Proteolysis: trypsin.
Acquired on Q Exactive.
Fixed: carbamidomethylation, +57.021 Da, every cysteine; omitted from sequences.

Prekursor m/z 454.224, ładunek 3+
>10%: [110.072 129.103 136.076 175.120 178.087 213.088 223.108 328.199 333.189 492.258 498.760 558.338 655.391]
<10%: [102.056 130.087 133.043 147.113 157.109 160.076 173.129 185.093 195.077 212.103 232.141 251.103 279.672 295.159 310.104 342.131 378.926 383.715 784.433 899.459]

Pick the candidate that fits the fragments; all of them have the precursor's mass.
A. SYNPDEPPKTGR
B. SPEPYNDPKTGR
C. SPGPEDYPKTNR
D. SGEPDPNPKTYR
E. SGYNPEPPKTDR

SYNPDEPPKTGR (A). The b and y ions that match come to 11 for A, 6 for B, 2 for C, 1 for D and 1 for E.

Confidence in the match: 99%
Ions assigned:
223.108	a2
136.076	Y immonium
655.391	y6
558.338	y5
213.088	internal PD
328.199	y6(2+)
175.120	y1
498.760	y9(2+)
333.189	y3
899.459	y8
342.131	internal PDE
251.103	b2
279.672	y5(2+)
784.433	y7
185.093	internal PD-CO
102.056	E immonium
383.715	y7-H2O(2+)
212.103	internal NP
232.141	y2
157.109	y1-H2O